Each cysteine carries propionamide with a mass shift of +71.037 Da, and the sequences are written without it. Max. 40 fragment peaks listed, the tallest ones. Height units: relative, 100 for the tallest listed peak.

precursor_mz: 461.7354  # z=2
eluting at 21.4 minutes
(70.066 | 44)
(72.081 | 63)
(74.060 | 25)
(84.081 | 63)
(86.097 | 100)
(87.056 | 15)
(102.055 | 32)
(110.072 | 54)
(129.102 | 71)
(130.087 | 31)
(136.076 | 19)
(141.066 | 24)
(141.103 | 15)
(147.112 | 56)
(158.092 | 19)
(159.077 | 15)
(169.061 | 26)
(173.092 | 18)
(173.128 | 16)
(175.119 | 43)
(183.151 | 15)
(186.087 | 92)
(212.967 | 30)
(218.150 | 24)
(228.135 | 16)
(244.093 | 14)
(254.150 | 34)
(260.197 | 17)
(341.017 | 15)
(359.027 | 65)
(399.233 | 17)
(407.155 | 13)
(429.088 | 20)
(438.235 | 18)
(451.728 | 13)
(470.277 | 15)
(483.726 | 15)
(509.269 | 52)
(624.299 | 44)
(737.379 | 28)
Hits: {"ANLDAGYAK": 0.99}
Modifications: none
Molecular formula: C40H63N11O14
Monoisotopic mass: 921.4556 Da
Precursor error: +0.7 ppm
Bond coverage: 6 of 8
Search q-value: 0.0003
From protein: Solute carrier family 12 member 9 (SLC12A9, E1BLP2)
Protein positions: 249-257
Residues the ladder does not order: A1-N2, G6-Y7
Peak labels:
86.097: imm L/I
186.087: b2
129.102: y1-H2O
84.081: imm K-NH3
147.112: y1
509.269: y5
624.299: y6
130.087: y1-NH3
737.379: y7
169.061: b2-NH3
218.150: y2
136.076: imm Y
158.092: a2
438.235: y4
87.056: imm N
244.093: internal-DAG
407.155: internal-DAGY

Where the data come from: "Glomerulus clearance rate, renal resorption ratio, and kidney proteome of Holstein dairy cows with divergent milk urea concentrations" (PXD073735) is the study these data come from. Material from Bos taurus was analysed. The sample: strain: German Holstein; material: kidney cortex and medulla; medium: total mixed ration, 15% crude protein. Proteins were digested with trypsin. For these measurements the instrument was Q Exactive HF.